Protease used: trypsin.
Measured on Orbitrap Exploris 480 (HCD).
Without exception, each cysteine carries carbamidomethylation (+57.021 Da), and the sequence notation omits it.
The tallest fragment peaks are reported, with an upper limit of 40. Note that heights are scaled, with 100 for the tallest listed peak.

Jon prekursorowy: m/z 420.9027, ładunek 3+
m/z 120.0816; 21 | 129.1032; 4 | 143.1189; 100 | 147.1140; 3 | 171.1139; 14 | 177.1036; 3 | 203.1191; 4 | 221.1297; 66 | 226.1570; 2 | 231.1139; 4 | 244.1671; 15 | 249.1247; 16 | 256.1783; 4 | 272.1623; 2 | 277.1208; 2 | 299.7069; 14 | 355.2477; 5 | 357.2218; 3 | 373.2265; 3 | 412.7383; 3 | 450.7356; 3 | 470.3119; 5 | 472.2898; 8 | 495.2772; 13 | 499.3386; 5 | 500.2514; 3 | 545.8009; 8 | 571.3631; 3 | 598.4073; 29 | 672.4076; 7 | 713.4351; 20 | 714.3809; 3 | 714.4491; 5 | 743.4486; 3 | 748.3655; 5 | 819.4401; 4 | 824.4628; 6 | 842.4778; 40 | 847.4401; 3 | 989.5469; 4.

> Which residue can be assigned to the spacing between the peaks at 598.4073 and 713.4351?
It works out to 115.0278, which fits aspartate (D) (residue mass 115.0269).

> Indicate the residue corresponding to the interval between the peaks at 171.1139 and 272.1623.
Here the gap is 101.0484, a match for threonine (T) with its residue mass of 101.0477.

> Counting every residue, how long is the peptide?
Residues: 11.

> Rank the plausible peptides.
GITFEDVRVPK
Reliability: very high, 99%

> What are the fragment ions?
120.0816 Imm-F
129.1032 y1-H2O
143.1189 a2
147.1140 y1
171.1139 b2
221.1297 internal TF-CO
226.1570 y2-H2O
231.1139 internal TF-H2O
244.1671 y2
249.1247 internal TF
256.1783 internal VR
272.1623 b3
277.1208 internal FE
299.7069 y5^2+
355.2477 internal VRV
357.2218 y6^2+
412.7383 y7-H2O^2+
450.7356 b8-H2O^2+
495.2772 y8^2+
499.3386 y4
500.2514 internal EDVR
545.8009 y9^2+
598.4073 y5
713.4351 y6
824.4628 y7-H2O
842.4778 y7
989.5469 y8

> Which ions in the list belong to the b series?
b2 and b3.

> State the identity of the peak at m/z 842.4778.
m/z: 842.4778 | Ion: y7 | Description: the last 7 residues (EDVRVPK), charge 1+